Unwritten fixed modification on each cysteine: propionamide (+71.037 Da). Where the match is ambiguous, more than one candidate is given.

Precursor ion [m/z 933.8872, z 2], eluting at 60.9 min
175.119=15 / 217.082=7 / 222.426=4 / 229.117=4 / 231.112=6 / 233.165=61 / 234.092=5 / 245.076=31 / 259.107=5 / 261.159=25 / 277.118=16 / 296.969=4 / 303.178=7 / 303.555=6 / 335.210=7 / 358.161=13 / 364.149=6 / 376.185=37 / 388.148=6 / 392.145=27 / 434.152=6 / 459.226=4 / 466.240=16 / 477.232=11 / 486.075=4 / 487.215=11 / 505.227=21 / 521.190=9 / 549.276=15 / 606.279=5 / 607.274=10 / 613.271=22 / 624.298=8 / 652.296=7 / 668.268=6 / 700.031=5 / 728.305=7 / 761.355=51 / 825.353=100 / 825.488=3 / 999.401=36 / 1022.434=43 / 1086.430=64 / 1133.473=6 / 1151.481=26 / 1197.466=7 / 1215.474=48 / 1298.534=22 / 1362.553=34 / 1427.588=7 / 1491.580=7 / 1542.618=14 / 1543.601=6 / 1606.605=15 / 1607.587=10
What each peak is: {"y6": 825.353, "y8": 1086.430, "a2": 233.165, "y6-CH4SO": 761.355, "y9": 1215.474, "y8-CH4SO": 1022.434, "b3": 376.185, "y7": 999.401, "y10": 1362.553, "int. DE": 245.076, "int. DEF": 392.145, "y9-CH4SO": 1151.481, "b2": 261.159, "y4": 613.271, "b4": 505.227, "int. EF": 277.118, "y3": 466.240, "y4-CH4SO": 549.276, "y1": 175.119, "y12": 1606.605, "y12-CH4SO": 1542.618, "int. LDE": 358.161, "b4-H2O": 487.215, "a4": 477.232, "int. DEFE": 521.190, "a5": 624.298, "y9-H2O": 1197.466, "y2": 303.178, "y5": 728.305, "y11": 1491.580, "int. ES": 217.082, "b5": 652.296, "y11-CH4SO": 1427.588, "int. FES": 364.149, "int. EF-H2O": 259.107, "int. LD": 229.117}
Match: FLDEFESCPDM(+15.99)YQR
ID confidence: confident
PTMs: oxidation on M11
Error: -0.1 ppm
Intensity explained: 87%
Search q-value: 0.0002
Protein's organism: Bos taurus
Precursor neutral mass: 1865.760 Da
Stretches of unproven order: F1-L2

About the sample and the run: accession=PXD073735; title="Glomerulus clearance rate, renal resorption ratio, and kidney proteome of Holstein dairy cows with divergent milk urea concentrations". The sample material stems from Bos taurus. Conditions of this sample: strain: German Holstein; material: kidney cortex and medulla; medium: total mixed ration, 15% crude protein. Digestion protease: trypsin. Source instrument: Q Exactive HF.